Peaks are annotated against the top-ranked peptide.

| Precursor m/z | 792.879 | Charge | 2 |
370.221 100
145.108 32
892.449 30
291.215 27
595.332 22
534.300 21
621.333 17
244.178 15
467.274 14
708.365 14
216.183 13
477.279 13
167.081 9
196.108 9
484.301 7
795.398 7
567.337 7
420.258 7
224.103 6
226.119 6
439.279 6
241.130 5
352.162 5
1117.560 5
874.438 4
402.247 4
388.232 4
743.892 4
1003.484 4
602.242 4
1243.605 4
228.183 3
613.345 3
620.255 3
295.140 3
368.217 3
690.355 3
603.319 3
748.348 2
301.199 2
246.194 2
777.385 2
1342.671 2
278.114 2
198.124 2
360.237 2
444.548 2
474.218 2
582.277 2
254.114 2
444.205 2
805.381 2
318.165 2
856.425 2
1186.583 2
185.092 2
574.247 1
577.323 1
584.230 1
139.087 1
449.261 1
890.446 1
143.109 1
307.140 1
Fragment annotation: y_1 = 291.215, y_2 = 420.258, y_3 = 477.279, y_4 = 534.300, y_5 = 621.333, y_6 = 708.365, y_7 = 795.398, y_8 = 892.449, y_10 = 1117.560, b_1 = 244.178, b_2 = 301.199, y_2-H2O = 402.247, y_5-H2O = 603.319, y_6-H2O = 690.355, y_7-H2O = 777.385, y_8-H2O = 874.438, y_9-NH3 = 1003.484, y_11-H3PO4 = 1186.583, y_12-H3PO4 = 1243.605, b_3-H3PO4 = 370.221, b_4-H3PO4 = 467.274, b_5-H3PO4 = 595.332, a_1 = 216.183, parent-H3PO4++ = 743.892, internal PS-H2O = 167.081, internal PS = 185.092, internal PQ-CO = 198.124, internal PQ = 226.119, tag ion = 145.108
Candidate: (itraq4)-VGS(ph)PQPSSSGGEK(itraq4)
Confidence in the match: 99%
Mods: an iTRAQ 4-plex tag on the N-terminus, phosphorylation on S3 and an iTRAQ 4-plex tag on K13
Molecular formula: C57[13C]6H106N17[15N]2O26P
Theoretical neutral mass: 1583.7436 Da
Share of listed intensity explained: 79%
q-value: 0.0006
Source protein: ATP-dependent DNA helicase Q4 (RECQL4, O94761)
Protein positions: 249-261
Species: Homo sapiens
Observed mass: 1583.743 Da

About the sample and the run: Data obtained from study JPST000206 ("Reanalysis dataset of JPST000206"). Taxonomy: Homo sapiens. Protease: trypsin. Instrument for these spectra: LTQ Orbitrap Velos.